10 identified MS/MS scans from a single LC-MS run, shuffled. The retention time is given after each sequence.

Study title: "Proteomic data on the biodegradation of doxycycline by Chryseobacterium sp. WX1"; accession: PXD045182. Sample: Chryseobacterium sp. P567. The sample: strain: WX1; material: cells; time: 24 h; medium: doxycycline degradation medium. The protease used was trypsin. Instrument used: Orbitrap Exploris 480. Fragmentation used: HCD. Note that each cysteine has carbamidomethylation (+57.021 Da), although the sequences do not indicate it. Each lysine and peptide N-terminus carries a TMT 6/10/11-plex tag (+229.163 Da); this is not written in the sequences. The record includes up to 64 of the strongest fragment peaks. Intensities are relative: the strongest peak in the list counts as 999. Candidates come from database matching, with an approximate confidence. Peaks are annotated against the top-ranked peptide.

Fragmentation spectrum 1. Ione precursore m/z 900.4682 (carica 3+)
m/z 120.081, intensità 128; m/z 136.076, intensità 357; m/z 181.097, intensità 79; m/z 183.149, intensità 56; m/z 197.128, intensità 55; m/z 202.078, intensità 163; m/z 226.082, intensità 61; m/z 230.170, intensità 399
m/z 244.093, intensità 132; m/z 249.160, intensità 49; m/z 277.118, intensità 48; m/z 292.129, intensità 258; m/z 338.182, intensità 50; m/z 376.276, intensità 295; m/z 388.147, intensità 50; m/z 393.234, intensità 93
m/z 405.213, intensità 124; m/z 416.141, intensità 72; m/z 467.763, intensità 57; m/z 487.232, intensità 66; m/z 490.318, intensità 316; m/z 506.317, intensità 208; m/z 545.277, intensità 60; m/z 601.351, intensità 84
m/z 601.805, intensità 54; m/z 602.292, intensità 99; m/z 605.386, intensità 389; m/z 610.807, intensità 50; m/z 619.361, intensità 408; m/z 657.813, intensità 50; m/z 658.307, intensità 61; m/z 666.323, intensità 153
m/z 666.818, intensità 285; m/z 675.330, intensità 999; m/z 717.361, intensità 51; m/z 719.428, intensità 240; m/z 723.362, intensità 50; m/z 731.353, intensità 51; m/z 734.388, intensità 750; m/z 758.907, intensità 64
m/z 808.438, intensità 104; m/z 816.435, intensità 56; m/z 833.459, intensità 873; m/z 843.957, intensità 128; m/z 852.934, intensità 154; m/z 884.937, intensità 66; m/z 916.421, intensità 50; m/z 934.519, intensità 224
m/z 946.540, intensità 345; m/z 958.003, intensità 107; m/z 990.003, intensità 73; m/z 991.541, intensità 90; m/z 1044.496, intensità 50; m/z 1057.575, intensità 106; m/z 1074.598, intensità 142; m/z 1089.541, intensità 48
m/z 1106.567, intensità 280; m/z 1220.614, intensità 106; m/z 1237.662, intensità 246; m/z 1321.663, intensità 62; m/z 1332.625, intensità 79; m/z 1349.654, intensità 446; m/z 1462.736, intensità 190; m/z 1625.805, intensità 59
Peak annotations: 376.276 is y1 +K, 490.318 is y2 +N, 619.361 is y3 +E, 734.388 is y4 +D, 946.540 is y6 +LV, 1074.598 is y7 +Q, 1237.662 is y8 +Y, 393.234 is b1 +Y, 506.317 is b2 +L, 605.386 is b3 +V, 719.428 is b4 +N, 934.519 is b6 +NT, 991.541 is b7 +G, 1106.567 is b8 +D, 1220.614 is b9 +N, 1349.654 is b10 +E, 1462.736 is b11 +I, 1625.805 is b12 +Y, 601.351 is y3-H2O, 717.361 is y4-NH3, 1057.575 is y7-NH3, 1089.541 is b8-NH3, 1332.625 is b10-NH3, 1321.663 is a10, 226.082 is int(NE-H2O), 244.093 is int(NE), 292.129 is int(YQ), 388.147 is int(NTGD), 405.213 is int(IYQ), 416.141 is int(GDNE), 136.076 is immonium Y, 230.170 is tag ion
Match: YLVNNTGDNEIYQLVDENK (confidence 99%)
Eluted at 39.9 min

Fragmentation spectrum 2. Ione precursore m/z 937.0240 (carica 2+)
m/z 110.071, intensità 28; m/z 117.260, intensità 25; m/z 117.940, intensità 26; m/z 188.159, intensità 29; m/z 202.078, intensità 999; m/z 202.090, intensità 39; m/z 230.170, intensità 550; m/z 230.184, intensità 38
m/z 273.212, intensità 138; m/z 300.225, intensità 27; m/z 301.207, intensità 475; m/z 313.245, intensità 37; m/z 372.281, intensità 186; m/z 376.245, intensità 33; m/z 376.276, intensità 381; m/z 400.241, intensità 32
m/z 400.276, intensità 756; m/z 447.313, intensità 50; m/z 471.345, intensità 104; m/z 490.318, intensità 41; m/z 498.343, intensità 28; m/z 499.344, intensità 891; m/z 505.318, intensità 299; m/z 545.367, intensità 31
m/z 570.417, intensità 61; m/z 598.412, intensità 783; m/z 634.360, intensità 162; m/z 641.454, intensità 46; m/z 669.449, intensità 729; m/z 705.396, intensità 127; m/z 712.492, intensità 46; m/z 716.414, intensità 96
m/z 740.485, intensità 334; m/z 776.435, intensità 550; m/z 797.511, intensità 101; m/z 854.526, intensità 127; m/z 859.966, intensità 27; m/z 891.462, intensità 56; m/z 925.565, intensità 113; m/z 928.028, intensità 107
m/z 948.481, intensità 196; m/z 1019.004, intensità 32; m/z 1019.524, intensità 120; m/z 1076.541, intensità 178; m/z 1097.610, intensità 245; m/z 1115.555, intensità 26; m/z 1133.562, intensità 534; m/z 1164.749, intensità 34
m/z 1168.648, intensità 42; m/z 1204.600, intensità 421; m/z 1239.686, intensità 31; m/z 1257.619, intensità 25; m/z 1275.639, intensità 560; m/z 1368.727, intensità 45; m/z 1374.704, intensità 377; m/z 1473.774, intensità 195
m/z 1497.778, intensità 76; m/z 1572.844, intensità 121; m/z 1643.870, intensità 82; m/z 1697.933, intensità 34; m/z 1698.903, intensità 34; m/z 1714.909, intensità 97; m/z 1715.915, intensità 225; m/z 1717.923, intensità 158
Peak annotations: 376.276 is y1 +K, 505.318 is y2 +E, 634.360 is y3 +E, 705.396 is y4 +A, 776.435 is y5 +A, 891.462 is y6 +D, 948.481 is y7 +G, 1019.524 is y8 +A, 1076.541 is y9 +G, 1133.562 is y10 +G, 1204.600 is y11 +A, 1275.639 is y12 +A, 1374.704 is y13 +V, 1473.774 is y14 +V, 1572.844 is y15 +V, 301.207 is b1 +A, 400.276 is b2 +V, 499.344 is b3 +V, 598.412 is b4 +V, 669.449 is b5 +A, 740.485 is b6 +A, 797.511 is b7 +G, 854.526 is b8 +G, 925.565 is b9 +A, 1097.610 is b11 +GD, 1168.648 is b12 +A, 1239.686 is b13 +A, 1368.727 is b14 +E, 1497.778 is b15 +E, 1115.555 is y10-H2O, 1257.619 is y12-H2O, 273.212 is a1, 372.281 is a2, 471.345 is a3, 570.417 is a4, 641.454 is a5, 712.492 is a6, 230.170 is tag ion
Match: AVVVAAGGAGDAAEEK (confidence 99%)
Eluted at 25.5 min

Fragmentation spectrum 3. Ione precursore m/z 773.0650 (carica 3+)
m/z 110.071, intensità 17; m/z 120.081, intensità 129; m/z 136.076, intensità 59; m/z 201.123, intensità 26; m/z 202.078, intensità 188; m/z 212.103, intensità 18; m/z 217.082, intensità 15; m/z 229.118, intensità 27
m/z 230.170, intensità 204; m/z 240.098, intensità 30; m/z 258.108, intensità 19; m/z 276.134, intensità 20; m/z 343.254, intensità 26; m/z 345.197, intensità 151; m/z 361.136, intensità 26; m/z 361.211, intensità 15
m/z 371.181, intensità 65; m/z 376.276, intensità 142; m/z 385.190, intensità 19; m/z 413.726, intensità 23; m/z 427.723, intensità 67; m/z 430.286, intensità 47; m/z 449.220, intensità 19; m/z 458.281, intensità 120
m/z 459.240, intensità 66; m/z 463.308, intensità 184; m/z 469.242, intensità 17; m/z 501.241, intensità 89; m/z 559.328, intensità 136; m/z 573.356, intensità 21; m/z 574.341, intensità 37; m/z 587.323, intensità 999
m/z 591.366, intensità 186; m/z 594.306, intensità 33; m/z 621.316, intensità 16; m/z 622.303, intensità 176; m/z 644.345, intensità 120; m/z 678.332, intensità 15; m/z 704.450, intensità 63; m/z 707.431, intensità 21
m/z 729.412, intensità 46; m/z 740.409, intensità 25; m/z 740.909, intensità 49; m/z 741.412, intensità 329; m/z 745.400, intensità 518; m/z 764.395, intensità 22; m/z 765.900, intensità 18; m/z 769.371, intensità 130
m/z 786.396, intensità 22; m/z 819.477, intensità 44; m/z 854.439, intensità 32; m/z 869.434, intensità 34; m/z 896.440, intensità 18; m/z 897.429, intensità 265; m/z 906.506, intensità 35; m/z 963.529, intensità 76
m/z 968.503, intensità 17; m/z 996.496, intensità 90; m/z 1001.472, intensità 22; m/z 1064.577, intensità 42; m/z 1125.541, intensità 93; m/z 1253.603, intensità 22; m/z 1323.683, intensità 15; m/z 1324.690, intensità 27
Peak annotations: 376.276 is y1 +K, 463.308 is y2 +S, 591.366 is y3 +Q, 704.450 is y4 +I, 819.477 is y5 +D, 906.506 is y6 +S, 963.529 is y7 +G, 1064.577 is y8 +T, 345.197 is b1 +N[Deamidated], 459.240 is b2 +N, 622.303 is b3 +Y, 769.371 is b4 +F, 897.429 is b5 +Q, 996.496 is b6 +V, 1125.541 is b7 +E, 1253.603 is b8 +Q, 573.356 is y3-H2O, 574.341 is y3-NH3, 765.900 is y12-H2O++, 594.306 is a3, 869.434 is a5, 968.503 is a6, 361.136 is int(TGSD), 120.081 is immonium F, 136.076 is immonium Y, 230.170 is tag ion
Match: N[Deamidated]NYFQVEQTGSDIQSK (confidence 95%)
Eluted at 30.2 min

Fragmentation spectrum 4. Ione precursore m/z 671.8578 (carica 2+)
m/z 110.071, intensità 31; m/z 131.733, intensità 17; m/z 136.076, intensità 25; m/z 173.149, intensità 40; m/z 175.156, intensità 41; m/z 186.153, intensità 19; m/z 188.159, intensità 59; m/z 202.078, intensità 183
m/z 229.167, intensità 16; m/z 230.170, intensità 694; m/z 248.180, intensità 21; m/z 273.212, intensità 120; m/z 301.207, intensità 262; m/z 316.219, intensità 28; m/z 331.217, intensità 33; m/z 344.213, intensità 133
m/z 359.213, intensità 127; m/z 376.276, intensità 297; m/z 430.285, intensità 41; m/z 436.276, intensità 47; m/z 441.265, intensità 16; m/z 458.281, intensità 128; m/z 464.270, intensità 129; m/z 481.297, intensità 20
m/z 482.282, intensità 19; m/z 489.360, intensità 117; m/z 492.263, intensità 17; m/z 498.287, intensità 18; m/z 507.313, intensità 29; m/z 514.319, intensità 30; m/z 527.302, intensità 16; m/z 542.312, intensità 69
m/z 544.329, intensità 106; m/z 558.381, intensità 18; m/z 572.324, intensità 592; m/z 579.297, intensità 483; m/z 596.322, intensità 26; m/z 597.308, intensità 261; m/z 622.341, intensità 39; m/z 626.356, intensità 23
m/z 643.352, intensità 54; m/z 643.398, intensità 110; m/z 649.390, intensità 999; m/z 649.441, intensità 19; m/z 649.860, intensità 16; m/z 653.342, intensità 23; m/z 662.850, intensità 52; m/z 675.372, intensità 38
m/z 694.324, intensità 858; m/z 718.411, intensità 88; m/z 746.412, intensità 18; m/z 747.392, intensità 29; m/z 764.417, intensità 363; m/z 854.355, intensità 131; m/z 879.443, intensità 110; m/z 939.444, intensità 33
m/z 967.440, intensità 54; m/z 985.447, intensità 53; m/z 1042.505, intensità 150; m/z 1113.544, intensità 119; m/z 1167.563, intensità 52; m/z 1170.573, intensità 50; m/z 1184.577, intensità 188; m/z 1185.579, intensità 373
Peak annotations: 376.276 is y1 +K, 489.360 is y2 +I, 649.390 is y3 +C, 764.417 is y4 +N[Deamidated], 879.443 is y5 +D, 1042.505 is y6 +Y, 301.207 is b1 +A, 464.270 is b2 +Y, 579.297 is b3 +D, 694.324 is b4 +N[Deamidated], 854.355 is b5 +C, 967.440 is b6 +I, 746.412 is y4-H2O, 747.392 is y4-NH3, 273.212 is a1, 436.276 is a2, 939.444 is a6, 662.850 is prec-H2O++, 136.076 is immonium Y, 230.170 is tag ion
Match: AYDN[Deamidated]CIK (confidence 99%)
Eluted at 21.3 min

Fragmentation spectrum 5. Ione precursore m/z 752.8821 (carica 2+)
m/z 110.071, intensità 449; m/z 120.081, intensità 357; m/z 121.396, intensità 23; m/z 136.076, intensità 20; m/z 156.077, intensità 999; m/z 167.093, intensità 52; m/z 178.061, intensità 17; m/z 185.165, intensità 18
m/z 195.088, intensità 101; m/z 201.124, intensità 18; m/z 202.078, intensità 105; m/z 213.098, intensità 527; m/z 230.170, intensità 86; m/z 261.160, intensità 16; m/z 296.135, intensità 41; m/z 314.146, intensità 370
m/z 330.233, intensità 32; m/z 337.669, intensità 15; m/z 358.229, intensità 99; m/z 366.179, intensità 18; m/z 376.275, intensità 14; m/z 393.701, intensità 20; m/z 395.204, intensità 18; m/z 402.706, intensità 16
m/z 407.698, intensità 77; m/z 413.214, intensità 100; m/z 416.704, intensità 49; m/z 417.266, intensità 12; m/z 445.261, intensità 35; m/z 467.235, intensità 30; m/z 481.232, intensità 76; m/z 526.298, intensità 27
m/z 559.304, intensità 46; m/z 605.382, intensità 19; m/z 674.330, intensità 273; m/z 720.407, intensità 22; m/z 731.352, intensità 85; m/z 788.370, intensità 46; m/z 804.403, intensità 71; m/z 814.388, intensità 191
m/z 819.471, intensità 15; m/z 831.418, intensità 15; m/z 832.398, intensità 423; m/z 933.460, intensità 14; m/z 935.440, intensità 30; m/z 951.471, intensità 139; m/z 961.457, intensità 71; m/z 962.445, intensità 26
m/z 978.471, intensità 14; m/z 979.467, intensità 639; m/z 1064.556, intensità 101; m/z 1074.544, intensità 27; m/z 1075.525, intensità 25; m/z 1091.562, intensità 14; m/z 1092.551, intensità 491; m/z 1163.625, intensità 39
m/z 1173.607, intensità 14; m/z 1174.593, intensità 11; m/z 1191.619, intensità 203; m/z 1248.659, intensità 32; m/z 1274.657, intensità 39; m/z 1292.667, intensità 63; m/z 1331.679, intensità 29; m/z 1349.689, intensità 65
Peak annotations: 156.077 is y1 +H, 213.098 is y2 +G, 314.146 is y3 +T, 413.214 is y4 +V, 526.298 is y5 +L, 358.229 is b1 +Q, 445.261 is b2 +S, 559.304 is b3 +N, 674.330 is b4 +D, 731.352 is b5 +G, 832.398 is b6 +T, 979.467 is b7 +F, 1092.551 is b8 +L, 1191.619 is b9 +V, 1292.667 is b10 +T, 1349.689 is b11 +G, 195.088 is y2-H2O, 296.135 is y3-H2O, 395.204 is y4-H2O, 814.388 is b6-H2O, 961.457 is b7-H2O, 962.445 is b7-NH3, 1074.544 is b8-H2O, 1075.525 is b8-NH3, 1173.607 is b9-H2O, 1174.593 is b9-NH3, 1274.657 is b10-H2O, 1331.679 is b11-H2O, 330.233 is a1, 417.266 is a2, 804.403 is a6, 951.471 is a7, 1064.556 is a8, 1163.625 is a9, 201.124 is int(VT), 261.160 is int(FL), 110.071 is immonium H, 120.081 is immonium F, 230.170 is tag ion
Match: QSNDGTFLVTGH (confidence 99%)
Eluted at 25.4 min

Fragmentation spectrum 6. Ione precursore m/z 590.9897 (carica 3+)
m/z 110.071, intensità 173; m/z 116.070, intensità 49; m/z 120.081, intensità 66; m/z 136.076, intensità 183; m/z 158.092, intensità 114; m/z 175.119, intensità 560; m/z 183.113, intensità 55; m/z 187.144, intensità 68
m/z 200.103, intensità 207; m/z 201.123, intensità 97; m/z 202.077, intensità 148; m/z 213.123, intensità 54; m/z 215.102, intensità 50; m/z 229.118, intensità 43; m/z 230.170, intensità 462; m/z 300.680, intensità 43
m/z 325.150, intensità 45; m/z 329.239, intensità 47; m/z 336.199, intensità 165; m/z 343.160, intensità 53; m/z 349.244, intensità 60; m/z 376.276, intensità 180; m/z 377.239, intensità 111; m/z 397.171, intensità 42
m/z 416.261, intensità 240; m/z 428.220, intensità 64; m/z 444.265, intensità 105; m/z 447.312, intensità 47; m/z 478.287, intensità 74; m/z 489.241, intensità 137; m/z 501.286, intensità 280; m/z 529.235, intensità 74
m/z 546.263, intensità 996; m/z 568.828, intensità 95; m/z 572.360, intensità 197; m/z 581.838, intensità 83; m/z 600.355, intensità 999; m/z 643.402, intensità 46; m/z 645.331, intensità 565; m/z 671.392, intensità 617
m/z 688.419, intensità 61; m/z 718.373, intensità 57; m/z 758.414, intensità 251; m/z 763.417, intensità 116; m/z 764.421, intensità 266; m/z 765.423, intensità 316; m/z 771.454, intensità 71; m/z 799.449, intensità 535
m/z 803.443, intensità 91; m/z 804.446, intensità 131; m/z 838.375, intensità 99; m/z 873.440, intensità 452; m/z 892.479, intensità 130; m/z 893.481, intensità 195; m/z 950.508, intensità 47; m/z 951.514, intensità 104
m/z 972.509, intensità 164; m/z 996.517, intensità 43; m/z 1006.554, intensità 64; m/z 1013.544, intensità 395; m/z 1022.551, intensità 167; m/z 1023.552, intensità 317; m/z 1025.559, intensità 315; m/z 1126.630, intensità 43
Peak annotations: 175.119 is y1 +R, 489.241 is y4 +GQE, 546.263 is y5 +G, 645.331 is y6 +V, 758.414 is y7 +L, 873.440 is y8 +D, 972.509 is y9 +V, 329.239 is b1 +V, 444.265 is b2 +N[Deamidated], 501.286 is b3 +G, 600.355 is b4 +V, 671.392 is b5 +A, 799.449 is b6 +Q, 1013.544 is b8 +VD, 1126.630 is b9 +L, 158.092 is y1-NH3, 529.235 is y5-NH3, 428.220 is y8-H2O++, 996.517 is b8-NH3, 572.360 is a4, 771.454 is a6, 200.103 is int(AQ), 201.123 is int(DL-CO), 215.102 is int(VD), 229.118 is int(DL), 343.160 is int(QVD), 230.170 is tag ion
Match: VN[Deamidated]GVAQVDLVGGQER (confidence 99%)
Eluted at 30.0 min

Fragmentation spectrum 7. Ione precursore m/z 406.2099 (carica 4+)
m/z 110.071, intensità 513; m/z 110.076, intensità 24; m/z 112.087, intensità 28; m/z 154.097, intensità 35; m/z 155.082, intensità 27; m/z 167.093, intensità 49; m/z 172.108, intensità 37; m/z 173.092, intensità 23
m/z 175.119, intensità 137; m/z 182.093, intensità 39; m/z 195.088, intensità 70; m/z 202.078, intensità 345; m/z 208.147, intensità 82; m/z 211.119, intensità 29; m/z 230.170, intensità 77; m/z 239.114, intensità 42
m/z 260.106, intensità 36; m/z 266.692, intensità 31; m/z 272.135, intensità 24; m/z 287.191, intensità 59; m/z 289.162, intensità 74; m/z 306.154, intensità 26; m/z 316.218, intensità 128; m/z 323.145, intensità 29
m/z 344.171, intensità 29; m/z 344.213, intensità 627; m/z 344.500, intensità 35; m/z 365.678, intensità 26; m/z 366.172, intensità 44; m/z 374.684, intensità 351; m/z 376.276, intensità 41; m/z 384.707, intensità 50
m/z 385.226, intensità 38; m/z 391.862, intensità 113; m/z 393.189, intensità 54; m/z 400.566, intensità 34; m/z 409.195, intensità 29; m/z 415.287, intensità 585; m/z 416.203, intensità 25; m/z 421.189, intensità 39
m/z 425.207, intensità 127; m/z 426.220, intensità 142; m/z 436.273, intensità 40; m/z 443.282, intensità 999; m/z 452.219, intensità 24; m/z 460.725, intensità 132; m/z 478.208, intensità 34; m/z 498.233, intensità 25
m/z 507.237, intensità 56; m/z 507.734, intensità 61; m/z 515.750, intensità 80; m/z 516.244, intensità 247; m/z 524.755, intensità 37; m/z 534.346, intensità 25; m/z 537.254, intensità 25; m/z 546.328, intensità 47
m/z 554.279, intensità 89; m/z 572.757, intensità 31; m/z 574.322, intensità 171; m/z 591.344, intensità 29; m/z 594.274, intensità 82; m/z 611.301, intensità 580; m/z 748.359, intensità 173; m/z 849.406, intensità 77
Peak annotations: 175.119 is y1 +R, 289.162 is y2 +N, 426.220 is y3 +H, 554.279 is y4 +Q, 611.301 is y5 +G, 306.154 is y5++, 748.359 is y6 +H, 374.684 is y6++, 849.406 is y7 +T, 425.207 is y7++, 460.725 is y8++ +A, 524.755 is y9++ +Q, 287.191 is b1 +G, 344.213 is b2 +G, 443.282 is b3 +V, 574.322 is b4 +M, 272.135 is y2-NH3, 409.195 is y3-NH3, 537.254 is y4-NH3, 594.274 is y5-NH3, 366.172 is y6-NH3++, 416.203 is y7-H2O++, 515.750 is y9-H2O++, 516.244 is y9-NH3++, 316.218 is a2, 415.287 is a3, 546.328 is a4, 155.082 is int(AT-H2O), 167.093 is int(HG-CO), 173.092 is int(AT), 195.088 is int(HG), 211.119 is int(TH-CO), 239.114 is int(TH), 260.106 is int(MQ), 323.145 is int(HGQ), 110.071 is immonium H, 112.087 is immonium R-NH3, 230.170 is tag ion
Match: GGVMQATHGQHNR (confidence 99%)
Eluted at 8.9 min

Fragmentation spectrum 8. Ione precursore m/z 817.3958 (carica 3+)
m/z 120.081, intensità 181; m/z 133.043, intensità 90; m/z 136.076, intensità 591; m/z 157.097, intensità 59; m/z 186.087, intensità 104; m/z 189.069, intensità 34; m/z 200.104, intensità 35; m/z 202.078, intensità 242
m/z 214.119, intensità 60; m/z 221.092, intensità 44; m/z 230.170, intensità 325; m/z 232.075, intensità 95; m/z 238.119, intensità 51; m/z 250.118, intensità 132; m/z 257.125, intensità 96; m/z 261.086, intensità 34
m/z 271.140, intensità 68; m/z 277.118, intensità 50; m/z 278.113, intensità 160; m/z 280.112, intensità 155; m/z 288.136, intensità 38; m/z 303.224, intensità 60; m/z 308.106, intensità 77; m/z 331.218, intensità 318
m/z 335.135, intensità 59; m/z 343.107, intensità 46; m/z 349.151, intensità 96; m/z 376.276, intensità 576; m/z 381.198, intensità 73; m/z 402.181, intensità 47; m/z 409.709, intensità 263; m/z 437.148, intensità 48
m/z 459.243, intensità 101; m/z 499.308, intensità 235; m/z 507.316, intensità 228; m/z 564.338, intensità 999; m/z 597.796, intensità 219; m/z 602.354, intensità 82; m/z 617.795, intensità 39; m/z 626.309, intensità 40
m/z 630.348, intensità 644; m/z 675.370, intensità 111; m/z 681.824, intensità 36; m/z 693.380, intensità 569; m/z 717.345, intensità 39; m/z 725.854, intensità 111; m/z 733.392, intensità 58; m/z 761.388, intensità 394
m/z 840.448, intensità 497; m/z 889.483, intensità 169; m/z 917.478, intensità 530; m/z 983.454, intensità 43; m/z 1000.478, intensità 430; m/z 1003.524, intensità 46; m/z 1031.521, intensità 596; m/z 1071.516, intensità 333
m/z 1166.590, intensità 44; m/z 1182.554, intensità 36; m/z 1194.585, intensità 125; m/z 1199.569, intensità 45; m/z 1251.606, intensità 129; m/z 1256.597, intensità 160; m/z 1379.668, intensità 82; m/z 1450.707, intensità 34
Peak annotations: 376.276 is y1 +K, 507.316 is y2 +M, 564.338 is y3 +G, 693.380 is y4 +E, 840.448 is y5 +F, 1000.478 is y6 +C, 1071.516 is y7 +A, 1199.569 is y8 +Q, 1256.597 is y9 +G, 331.218 is b1 +T, 499.308 is b3 +PA, 630.348 is b4 +M, 761.388 is b5 +M, 917.478 is b7 +GV, 1031.521 is b8 +N, 1194.585 is b9 +Y, 1251.606 is b10 +G, 1379.668 is b11 +Q, 1450.707 is b12 +A, 675.370 is y4-H2O, 983.454 is y6-NH3, 1182.554 is y8-NH3, 303.224 is a1, 602.354 is a4, 733.392 is a5, 889.483 is a7, 1003.524 is a8, 1166.590 is a9, 157.097 is int(GV), 186.087 is int(GQ), 189.069 is int(MG), 200.104 is int(QA), 214.119 is int(VN), 221.092 is int(YG), 232.075 is int(AC), 250.118 is int(NY-CO), 257.125 is int(GQA), 271.140 is int(GVN), 277.118 is int(FE), 278.113 is int(NY), 280.112 is int(CF-CO), 288.136 is int(MGV), 308.106 is int(CF), 335.135 is int(NYG), 349.151 is int(YGQ), 402.181 is int(MGVN), 437.148 is int(CFE), 120.081 is immonium F, 133.043 is immonium C(cam), 136.076 is immonium Y, 230.170 is tag ion
Match: TPAMMGVNYGQACFEGMK (confidence 99%)
Eluted at 36.5 min

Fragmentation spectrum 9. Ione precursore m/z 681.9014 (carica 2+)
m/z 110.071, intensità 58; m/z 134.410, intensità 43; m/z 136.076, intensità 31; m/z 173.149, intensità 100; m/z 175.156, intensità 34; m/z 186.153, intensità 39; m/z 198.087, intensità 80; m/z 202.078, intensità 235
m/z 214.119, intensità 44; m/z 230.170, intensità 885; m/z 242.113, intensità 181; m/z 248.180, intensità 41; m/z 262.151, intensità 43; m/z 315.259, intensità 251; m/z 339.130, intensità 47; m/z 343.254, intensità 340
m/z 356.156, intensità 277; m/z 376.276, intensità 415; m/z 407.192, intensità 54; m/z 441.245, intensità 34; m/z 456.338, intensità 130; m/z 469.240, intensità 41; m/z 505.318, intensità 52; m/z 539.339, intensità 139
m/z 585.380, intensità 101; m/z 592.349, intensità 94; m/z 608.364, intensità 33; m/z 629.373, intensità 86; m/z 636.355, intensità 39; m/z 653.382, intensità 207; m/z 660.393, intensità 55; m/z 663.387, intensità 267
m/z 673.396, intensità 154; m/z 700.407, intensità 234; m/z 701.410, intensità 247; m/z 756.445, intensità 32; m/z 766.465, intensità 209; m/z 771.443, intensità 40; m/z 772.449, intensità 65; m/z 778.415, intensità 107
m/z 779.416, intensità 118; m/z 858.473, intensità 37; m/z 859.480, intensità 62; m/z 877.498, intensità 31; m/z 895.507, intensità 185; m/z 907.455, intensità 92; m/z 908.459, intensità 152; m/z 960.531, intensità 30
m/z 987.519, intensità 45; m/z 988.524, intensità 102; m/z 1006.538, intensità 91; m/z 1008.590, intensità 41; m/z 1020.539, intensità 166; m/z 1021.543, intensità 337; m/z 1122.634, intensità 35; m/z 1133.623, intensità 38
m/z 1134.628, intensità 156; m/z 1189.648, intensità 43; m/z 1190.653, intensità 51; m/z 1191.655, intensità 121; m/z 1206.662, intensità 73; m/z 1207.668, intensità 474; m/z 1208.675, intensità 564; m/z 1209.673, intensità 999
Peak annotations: 376.276 is y1 +K, 505.318 is y2 +E, 592.349 is y3 +S, 663.387 is y4 +A, 778.415 is y5 +D, 907.455 is y6 +E, 1020.539 is y7 +L, 343.254 is b1 +I, 456.338 is b2 +L, 585.380 is b3 +E, 700.407 is b4 +D, 771.443 is b5 +A, 858.473 is b6 +S, 987.519 is b7 +E, 315.259 is a1, 230.170 is tag ion
Match: ILEDASEK (confidence 90%)
Eluted at 27.4 min

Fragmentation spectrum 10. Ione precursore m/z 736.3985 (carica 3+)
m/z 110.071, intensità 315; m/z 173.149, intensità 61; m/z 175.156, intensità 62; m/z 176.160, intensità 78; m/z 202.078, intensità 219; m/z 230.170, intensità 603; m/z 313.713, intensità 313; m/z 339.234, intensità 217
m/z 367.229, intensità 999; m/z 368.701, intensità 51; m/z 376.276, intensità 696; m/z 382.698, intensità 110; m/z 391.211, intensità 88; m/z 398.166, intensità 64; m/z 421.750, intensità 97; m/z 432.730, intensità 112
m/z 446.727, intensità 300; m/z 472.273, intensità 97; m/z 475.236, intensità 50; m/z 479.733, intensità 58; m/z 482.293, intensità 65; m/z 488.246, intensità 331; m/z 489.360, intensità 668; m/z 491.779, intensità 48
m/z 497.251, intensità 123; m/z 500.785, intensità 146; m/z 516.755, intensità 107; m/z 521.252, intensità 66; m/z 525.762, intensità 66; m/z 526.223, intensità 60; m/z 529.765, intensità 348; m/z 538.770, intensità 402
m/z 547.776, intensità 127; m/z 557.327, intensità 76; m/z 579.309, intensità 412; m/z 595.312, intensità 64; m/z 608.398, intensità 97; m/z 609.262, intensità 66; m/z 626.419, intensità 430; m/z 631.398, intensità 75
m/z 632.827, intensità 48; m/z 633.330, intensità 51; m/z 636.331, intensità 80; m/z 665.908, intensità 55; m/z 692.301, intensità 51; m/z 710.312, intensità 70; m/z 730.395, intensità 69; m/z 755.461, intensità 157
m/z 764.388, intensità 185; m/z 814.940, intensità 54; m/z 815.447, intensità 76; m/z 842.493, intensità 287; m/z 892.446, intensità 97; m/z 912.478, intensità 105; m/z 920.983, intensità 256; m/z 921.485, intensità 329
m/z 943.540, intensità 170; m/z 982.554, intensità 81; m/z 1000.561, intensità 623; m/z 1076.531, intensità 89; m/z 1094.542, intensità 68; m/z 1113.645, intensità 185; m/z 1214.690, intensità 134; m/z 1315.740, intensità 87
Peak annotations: 376.276 is y1 +K, 489.360 is y2 +L, 626.419 is y3 +H, 313.713 is y3++, 755.461 is y4 +E, 842.493 is y5 +S, 421.750 is y5++, 943.540 is y6 +T, 472.273 is y6++, 1000.561 is y7 +G, 500.785 is y7++, 1113.645 is y8 +I, 557.327 is y8++, 1214.690 is y9 +T, 1315.740 is y10 +T, 814.940 is y13++ +GQQ, 920.983 is y15++ +PN[Deamidated], 367.229 is b1 +H, 579.309 is b3 +PN[Deamidated], 636.331 is b4 +G, 764.388 is b5 +Q, 382.698 is b5++, 892.446 is b6 +Q, 446.727 is b6++, 497.251 is b7++ +T, 1094.542 is b8 +T, 547.776 is b8++, 632.827 is b10++ +IG, 982.554 is y7-H2O, 491.779 is y7-H2O++, 912.478 is y15-NH3++, 488.246 is b7-H2O++, 1076.531 is b8-H2O, 538.770 is b8-H2O++, 595.312 is b9-H2O++, 339.234 is a1, 730.395 is prec-H2O+++, 398.166 is int(PN[Deamidated]GQ), 526.223 is int(PN[Deamidated]GQQ), 110.071 is immonium H, 230.170 is tag ion, 633.330 is b10++ M+1, 815.447 is y13++ M+1, 921.485 is y15++ M+1
Match: HPN[Deamidated]GQQTTIGTSEHLK (confidence 99%)
Eluted at 18.2 min